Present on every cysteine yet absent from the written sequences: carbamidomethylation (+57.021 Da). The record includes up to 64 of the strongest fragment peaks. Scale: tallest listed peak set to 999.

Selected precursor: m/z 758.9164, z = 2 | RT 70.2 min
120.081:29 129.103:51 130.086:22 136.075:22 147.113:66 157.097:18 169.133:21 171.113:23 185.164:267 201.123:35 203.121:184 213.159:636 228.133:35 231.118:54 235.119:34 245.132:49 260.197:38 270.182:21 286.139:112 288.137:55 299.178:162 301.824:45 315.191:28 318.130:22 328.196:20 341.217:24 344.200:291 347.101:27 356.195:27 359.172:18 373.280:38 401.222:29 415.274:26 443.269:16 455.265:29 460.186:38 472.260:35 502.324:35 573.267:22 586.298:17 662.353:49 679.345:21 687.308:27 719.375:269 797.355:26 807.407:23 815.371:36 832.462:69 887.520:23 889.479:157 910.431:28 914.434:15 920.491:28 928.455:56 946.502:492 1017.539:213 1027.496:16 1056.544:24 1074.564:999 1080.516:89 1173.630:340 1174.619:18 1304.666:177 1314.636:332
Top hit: VLMVGAGGIGCELLK
How sure: near certain
Formula: C66H117N17O19S2
Calculated mass: 1515.8153 Da
Precursor error: +1.9 ppm
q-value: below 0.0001
Source protein: Ubiquitin-activating enzyme E1-like (SMACR_07257, A0A8S8ZMW9)
Location: 52-66
Order not fixed by the main ion series: V1-L2
Fragment ions: 129.103 [y1-18], 130.086 [y1-17], 147.113 [y1], 157.097 [int VG], 185.164 [a2], 203.121 [int MV-28], 213.159 [b2], 228.133 [int VGA], 231.118 [int MV], 245.132 [int LM], 260.197 [y2], 288.137 [int MVG], 344.200 [b3], 347.101 [int GCE], 359.172 [int MVGA], 373.280 [y3], 401.222 [int LMVG], 415.274 [a4], 443.269 [b4], 460.186 [int IGCE], 502.324 [y4], 662.353 [y5], 719.375 [y6], 832.462 [y7], 889.479 [y8], 946.502 [y9], 1017.539 [y10], 1056.544 [y11-18], 1074.564 [y11], 1173.630 [y12], 1304.666 [y13]
Likely co-fragmented peptide: IGDLSTEMIPHCIQSFAGAAR (3+), giving 171.113 [b2], 286.139 [b3], 807.407 [y8], 920.491 [y9], 1314.636 [y12]

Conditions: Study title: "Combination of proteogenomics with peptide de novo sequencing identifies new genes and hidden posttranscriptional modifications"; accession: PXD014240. Material from Sordaria macrospora was analysed. Sample conditions: strain: R19027 (wild type); genotype: wild type; genome: PRJNA391581; material: mycelium; time: 7 days; medium: BMM liquid medium; method: trypsin digestion, pH 8. The enzyme used for digestion was trypsin.